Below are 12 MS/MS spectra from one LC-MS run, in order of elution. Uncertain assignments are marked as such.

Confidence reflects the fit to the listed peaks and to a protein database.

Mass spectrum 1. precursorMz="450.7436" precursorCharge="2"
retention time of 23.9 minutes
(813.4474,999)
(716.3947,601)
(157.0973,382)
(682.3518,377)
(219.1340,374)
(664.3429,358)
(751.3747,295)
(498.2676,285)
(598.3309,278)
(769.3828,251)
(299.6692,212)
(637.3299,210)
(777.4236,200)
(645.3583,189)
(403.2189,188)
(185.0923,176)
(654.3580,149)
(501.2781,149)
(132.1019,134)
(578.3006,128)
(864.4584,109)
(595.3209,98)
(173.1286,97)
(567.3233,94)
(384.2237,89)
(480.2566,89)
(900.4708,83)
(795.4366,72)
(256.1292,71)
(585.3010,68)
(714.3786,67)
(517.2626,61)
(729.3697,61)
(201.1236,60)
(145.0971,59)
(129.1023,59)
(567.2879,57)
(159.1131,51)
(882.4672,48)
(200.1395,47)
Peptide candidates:
1. SPAKNPSSL (0.99)
Fragment annotation: y1 132.1019 | a2 157.0973 | b2 185.0923 | int(AK) 200.1395 | y2-H2O 201.1236 | y2 219.1340 | b3 256.1292 | b4 384.2237 | y4 403.2189 | b5-H2O 480.2566 | b5 498.2676 | y5 517.2626 | a6 567.3233 | b6 595.3209 | y6 645.3583 | a7 654.3580 | b7-H2O 664.3429 | b7 682.3518 | y7 716.3947 | b8-H2O 751.3747 | b8 769.3828 | y8-H2O 795.4366 | y8 813.4474

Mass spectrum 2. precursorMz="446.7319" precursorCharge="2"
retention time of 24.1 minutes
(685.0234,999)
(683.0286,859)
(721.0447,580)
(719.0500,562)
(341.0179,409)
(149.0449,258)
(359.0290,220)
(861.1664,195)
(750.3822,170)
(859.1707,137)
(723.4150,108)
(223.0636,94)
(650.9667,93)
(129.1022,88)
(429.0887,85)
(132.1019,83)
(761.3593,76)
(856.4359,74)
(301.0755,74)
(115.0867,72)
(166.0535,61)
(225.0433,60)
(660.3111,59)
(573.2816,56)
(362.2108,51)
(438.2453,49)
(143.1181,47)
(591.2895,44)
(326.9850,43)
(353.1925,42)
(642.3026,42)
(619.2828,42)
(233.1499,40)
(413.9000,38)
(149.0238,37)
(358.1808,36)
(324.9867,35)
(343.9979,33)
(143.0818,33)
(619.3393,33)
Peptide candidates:
1. AAMKGNSTL (0.90)
Fragment annotation: a2 115.0867 | y1 132.1019 | b2 143.0818 | y2 233.1499 | b6 573.2816 | y6 619.3393 | b7-H2O 642.3026 | b7 660.3111 | y7 750.3822 | b8 761.3593

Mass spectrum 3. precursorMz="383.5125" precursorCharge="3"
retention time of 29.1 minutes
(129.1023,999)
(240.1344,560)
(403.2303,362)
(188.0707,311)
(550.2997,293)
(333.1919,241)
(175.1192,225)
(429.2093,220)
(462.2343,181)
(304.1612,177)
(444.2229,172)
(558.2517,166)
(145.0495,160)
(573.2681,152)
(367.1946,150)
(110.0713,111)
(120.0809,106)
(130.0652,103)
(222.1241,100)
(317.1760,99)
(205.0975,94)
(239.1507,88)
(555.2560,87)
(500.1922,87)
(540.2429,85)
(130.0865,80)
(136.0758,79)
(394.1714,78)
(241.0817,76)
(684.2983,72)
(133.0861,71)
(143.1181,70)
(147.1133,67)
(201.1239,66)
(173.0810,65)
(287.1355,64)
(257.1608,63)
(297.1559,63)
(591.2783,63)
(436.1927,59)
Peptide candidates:
1. KQGDEEEKW (0.99)
Fragment annotation: b2-H2O 2+ 120.0809 | y1 205.0975 | b2-H2O 239.1507 | b2-NH3 240.1344 | b2 257.1608 | y4-H2O 2+ 287.1355 | b3-NH3 297.1559 | y2 333.1919 | b4 429.2093 | y3-H2O 444.2229 | y3 462.2343 | b5-H2O 540.2429 | b5 558.2517 | y4-H2O 573.2681 | y4 591.2783

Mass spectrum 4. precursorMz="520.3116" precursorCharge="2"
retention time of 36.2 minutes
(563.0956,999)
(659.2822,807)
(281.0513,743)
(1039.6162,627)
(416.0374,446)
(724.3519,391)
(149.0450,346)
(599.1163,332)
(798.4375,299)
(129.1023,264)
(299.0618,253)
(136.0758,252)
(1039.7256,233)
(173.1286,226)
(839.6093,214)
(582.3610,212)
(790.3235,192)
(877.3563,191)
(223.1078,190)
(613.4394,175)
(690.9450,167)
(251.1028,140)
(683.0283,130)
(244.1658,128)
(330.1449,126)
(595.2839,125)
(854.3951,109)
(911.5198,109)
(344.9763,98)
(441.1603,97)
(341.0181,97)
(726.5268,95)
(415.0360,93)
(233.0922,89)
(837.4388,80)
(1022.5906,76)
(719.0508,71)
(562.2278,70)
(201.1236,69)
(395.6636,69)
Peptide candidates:
1. KITDPIQPK (0.90)
Fragment annotation: y1-H2O 129.1023 | y2 244.1658 | y5 582.3610 | y7 798.4375 | y8 911.5198 | p 1039.6162
Probable co-eluting peptide: YSMPSTHAM(ox) (2+), giving b2 251.1028 | y5 562.2278 | y6 659.2822 | y7 790.3235 | y8 877.3563

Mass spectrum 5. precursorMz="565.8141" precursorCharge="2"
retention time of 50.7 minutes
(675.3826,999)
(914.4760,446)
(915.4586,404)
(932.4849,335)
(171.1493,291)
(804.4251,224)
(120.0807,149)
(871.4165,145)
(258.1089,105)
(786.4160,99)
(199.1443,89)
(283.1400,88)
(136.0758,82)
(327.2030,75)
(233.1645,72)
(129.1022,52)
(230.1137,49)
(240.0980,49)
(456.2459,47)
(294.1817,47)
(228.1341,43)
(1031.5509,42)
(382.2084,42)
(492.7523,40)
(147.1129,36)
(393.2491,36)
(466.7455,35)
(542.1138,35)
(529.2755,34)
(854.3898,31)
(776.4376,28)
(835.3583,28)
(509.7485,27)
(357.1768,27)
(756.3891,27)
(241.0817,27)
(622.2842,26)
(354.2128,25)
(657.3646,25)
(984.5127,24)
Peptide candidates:
1. VVQEPGQVFK (0.99)
Fragment annotation: immonium F 120.0807 | y1-H2O 129.1022 | y1 147.1129 | a2 171.1493 | b2 199.1443 | int(VQ) 228.1341 | int(QE-CO) 230.1137 | int(QE-H2O) 240.0980 | int(QE) 258.1089 | int(PGQ) 283.1400 | y2 294.1817 | b3 327.2030 | int(VQE) 357.1768 | int(PGQV) 382.2084 | y3 393.2491 | b4 456.2459 | y8 2+ 466.7455 | int(PGQVF) 529.2755 | y6 675.3826 | y7-H2O 786.4160 | y7 804.4251 | y8-H2O 914.4760 | y8-NH3 915.4586 | y8 932.4849 | b9 984.5127 | y9 1031.5509

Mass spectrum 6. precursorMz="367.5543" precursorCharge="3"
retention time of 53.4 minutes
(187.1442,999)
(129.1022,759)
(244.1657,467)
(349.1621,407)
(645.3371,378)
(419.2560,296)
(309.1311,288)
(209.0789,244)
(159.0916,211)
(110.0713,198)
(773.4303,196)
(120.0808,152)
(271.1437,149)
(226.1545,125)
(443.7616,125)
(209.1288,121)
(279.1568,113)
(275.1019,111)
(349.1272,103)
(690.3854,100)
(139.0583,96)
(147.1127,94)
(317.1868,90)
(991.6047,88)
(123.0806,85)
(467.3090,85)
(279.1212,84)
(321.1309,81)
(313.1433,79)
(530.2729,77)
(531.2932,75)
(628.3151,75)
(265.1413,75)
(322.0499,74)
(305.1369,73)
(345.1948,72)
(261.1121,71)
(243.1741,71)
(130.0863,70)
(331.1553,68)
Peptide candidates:
1. TILKNTWPK (0.99)
Fragment annotation: y1-H2O 129.1022 | y1-NH3 130.0863 | y1 147.1127 | immonium W 159.0916 | a2 187.1442 | y2-H2O 226.1545 | y2 244.1657 | y7 2+ 443.7616 | int(KNTW) 530.2729 | y4 531.2932 | y5-NH3 628.3151 | y5 645.3371 | y6 773.4303

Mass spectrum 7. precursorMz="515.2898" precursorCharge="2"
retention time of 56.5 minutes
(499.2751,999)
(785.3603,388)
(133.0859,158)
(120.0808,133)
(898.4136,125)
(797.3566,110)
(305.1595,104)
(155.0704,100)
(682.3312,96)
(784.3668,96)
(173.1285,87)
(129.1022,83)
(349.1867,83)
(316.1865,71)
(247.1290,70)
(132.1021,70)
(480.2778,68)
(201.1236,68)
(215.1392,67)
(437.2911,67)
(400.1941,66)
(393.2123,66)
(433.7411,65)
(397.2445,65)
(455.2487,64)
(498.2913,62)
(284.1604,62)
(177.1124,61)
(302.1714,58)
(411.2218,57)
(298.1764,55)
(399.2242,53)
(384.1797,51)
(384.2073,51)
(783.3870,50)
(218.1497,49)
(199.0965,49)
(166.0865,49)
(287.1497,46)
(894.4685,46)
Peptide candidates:
1. HSTPYLLAK (0.50)
2. TIGM(ox)LVPSPV (0.10)
3. other (0.40)
Fragment annotation for the first candidate: y1-H2O 129.1022 | y2-NH3 201.1236 | y2 218.1497

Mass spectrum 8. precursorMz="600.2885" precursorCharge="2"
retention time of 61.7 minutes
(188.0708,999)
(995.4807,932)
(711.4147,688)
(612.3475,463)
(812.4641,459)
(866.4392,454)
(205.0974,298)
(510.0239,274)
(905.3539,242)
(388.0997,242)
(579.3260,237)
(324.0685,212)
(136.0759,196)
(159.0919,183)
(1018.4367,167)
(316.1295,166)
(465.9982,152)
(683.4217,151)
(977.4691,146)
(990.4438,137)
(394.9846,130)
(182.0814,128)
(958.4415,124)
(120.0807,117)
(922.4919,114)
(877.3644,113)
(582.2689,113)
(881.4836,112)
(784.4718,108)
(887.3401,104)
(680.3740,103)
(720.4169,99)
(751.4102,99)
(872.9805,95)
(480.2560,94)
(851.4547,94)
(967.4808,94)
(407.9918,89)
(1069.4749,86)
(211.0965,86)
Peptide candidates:
1. IQTHVTADEW (0.99)
Fragment annotation: immonium W 159.0919 | y1 205.0974 | y2-H2O 316.1295 | b4 480.2560 | b5 579.3260 | b6 680.3740 | b7 751.4102 | b8 866.4392 | a9 967.4808 | b9-H2O 977.4691 | b9 995.4807

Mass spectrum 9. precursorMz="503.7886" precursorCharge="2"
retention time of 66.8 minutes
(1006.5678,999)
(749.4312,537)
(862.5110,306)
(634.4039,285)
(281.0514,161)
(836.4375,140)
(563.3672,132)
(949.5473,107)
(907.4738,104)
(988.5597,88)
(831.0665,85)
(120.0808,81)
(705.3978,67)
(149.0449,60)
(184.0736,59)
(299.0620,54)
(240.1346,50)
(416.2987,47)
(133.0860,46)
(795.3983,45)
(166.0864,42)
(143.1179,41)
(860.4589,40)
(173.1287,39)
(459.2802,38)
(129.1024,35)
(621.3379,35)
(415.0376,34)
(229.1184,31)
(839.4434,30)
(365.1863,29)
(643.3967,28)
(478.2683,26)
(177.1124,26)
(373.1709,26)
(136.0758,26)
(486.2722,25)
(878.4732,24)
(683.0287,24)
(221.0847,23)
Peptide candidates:
1. GSLDAFLRK (0.99)
Fragment annotation: immonium F 120.0808 | y1-H2O 129.1024 | b3-H2O 240.1346 | b4 373.1709 | y3 416.2987 | y4 563.3672 | y5 634.4039 | y6 749.4312 | b8 860.4589 | y7 862.5110 | y8 949.5473 | p 1006.5678
Probable co-eluting peptide: VAMNIIMSK (2+), giving y3 365.1863 | y4 478.2683 | y6 705.3978 | y7 836.4375 | y8 907.4738

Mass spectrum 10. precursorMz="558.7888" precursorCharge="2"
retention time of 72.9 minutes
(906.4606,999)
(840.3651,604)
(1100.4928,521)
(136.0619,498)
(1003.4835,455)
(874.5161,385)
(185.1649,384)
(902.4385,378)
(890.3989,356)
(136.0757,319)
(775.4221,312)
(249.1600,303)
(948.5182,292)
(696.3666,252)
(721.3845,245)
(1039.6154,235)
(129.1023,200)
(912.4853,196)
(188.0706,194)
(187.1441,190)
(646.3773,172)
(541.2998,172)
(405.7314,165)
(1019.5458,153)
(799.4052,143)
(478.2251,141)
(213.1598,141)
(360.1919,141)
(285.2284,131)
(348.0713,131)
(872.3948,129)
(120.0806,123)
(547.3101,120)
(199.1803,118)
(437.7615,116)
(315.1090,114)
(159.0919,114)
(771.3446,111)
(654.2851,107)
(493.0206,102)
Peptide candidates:
1. ITNDYQHLL (0.90)
Fragment annotation: immonium Y 136.0757 | a2 187.1441 | b7 872.3948 | y7 902.4385 | y8 1003.4835

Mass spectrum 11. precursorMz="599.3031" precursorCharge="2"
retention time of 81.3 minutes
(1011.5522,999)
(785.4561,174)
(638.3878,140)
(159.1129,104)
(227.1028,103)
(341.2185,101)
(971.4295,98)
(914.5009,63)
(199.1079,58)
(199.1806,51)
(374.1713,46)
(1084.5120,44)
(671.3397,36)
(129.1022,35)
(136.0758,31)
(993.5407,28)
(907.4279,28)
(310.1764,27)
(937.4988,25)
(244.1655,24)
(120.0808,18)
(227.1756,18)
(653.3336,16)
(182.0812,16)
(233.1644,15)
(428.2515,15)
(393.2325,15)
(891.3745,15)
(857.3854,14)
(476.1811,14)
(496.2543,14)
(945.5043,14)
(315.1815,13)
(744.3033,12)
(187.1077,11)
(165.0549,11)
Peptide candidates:
1. ILNDM(ox)VWKY (0.99)
Fragment annotation: immonium Y 136.0758 | y1 182.0812 | a2 199.1806 | b2 227.1756 | y2 310.1764 | b3 341.2185 | y3 496.2543 | y6 857.3854 | y7-CH4SO 907.4279 | y7 971.4295 | y8 1084.5120
Probable co-eluting peptide: SVPEFPLSPPK (2+), giving b2 187.1077 | y2 244.1655 | y4 428.2515 | y6 638.3878 | y7 785.4561 | y8 914.5009 | y9 1011.5522

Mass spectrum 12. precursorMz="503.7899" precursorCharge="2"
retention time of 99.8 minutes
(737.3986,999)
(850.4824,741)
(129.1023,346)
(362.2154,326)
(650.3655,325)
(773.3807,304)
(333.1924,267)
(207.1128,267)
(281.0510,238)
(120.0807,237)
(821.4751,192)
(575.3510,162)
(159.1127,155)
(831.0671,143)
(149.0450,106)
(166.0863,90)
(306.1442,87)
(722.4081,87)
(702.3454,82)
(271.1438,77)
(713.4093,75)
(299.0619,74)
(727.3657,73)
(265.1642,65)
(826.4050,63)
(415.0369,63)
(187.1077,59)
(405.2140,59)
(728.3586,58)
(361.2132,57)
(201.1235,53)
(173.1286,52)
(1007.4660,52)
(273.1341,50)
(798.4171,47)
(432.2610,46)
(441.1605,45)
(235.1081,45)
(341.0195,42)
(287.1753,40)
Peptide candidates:
1. GVISFAVWK (0.99)
Fragment annotation: immonium F 120.0807 | a2 129.1023 | int(IS-CO) 173.1286 | int(IS) 201.1235 | int(SF-CO) 207.1128 | int(SF) 235.1081 | int(SFA) 306.1442 | y2 333.1924 | int(SFAV) 405.2140 | y3 432.2610 | y5 650.3655 | y6 737.3986 | y7 850.4824

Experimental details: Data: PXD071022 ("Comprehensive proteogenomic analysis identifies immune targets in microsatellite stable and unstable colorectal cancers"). The biological source of the sample is Homo sapiens. Recorded for this sample: material: primary tumor tissue (colon); clinical group: gastrointestinal stromal tumor; extract: HLA class I peptides (W6/32 immunoprecipitation). Protease treatment was omitted before the peptides were measured. The instrument in this experiment was Orbitrap Ascend.